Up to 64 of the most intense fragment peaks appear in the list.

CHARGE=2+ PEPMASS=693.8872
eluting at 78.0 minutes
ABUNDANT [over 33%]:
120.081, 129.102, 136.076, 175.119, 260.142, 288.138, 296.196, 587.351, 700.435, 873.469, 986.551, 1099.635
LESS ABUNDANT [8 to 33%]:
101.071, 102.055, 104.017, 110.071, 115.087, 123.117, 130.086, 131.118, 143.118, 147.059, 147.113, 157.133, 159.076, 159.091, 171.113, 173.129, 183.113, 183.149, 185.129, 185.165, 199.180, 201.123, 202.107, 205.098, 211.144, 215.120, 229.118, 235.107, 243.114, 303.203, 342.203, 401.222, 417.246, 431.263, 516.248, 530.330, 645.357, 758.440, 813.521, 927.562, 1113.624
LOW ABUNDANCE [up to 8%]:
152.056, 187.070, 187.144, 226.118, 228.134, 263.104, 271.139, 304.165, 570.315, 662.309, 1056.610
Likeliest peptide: IC(pam)ILDIDVQGVK
How sure: likely
Explained peaks: 147.11 y(1), 303.20 y(3), 431.26 y(4), 530.33 y(5), 645.36 y(6), 758.44 y(7), 873.47 y(8), 986.55 y(9), 1099.64 y(10), 288.14 b(2), 401.22 b(3), 129.10 y(1)-H2O, 130.09 y(1)-NH3, 260.14 a(2), 342.20 int(ILD), 516.25 int(C(pam)ILD), 101.07 imm(Q)

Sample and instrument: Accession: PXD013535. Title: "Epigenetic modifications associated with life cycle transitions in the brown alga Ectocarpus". The sample originates from Ectocarpus siliculosus. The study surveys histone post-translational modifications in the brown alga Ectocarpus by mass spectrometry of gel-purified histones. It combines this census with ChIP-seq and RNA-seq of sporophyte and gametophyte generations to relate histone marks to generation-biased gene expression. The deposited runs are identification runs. Experimental condition: strain: Ec32; material: histones from isolated nuclei; extract: acid-extracted histones, SDS-PAGE gel band, protease digest. Proteins were cut into peptides with trypsin. Setup: Q Exactive HF-X, HCD.